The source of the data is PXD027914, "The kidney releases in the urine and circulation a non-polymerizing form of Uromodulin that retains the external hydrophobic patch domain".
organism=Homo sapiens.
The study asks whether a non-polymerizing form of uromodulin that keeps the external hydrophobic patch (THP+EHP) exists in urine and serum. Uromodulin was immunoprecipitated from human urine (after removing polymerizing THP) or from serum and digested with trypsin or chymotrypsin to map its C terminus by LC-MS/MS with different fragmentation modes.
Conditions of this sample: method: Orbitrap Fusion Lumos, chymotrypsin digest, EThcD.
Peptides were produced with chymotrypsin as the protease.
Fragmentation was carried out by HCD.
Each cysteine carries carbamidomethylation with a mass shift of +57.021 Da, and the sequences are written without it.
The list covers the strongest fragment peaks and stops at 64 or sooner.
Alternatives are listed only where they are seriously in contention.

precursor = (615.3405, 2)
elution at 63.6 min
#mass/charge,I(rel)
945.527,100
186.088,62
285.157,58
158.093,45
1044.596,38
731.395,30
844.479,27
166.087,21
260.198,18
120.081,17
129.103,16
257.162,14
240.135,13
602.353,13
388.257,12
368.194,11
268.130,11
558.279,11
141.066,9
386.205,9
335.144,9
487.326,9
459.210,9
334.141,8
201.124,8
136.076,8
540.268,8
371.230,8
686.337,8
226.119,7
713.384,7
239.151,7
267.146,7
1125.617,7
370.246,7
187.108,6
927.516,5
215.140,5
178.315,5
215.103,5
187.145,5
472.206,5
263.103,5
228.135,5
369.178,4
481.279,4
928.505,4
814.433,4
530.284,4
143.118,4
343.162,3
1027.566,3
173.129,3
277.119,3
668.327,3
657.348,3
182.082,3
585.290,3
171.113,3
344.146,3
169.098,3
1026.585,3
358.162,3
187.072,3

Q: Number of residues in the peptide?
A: 11 residues long.

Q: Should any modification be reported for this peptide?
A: Negative.

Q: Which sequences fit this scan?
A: NAVTIEDVQKL (firm, 99%)

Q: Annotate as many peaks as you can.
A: int AV-CO at 143.12 | a2 at 158.09 | int AV at 171.11 | int VT-CO at 173.13 | b2 at 186.09 | int DV-CO at 187.11 | int TI-CO at 187.15 | int VT at 201.12 | int DV at 215.10 | int TI at 215.14 | int VQ at 228.14 | a3 at 257.16 | y2 at 260.20 | b3-H2O at 267.15 | b3-NH3 at 268.13 | b3 at 285.16 | int DVQ at 343.16 | int EDV at 344.15 | int IED at 358.16 | b4-H2O at 368.19 | b4-NH3 at 369.18 | y3-H2O at 370.25 | y3-NH3 at 371.23 | b4 at 386.21 | y3 at 388.26 | int TIED at 459.21 | int EDVQ at 472.21 | b5-H2O at 481.28 | y4 at 487.33 | y5 at 602.35 | y6-H2O at 713.38 | y6 at 731.40 | y7 at 844.48 | y8-H2O at 927.52 | y8-NH3 at 928.51 | y8 at 945.53 | y9-H2O at 1026.59 | y9-NH3 at 1027.57 | y9 at 1044.60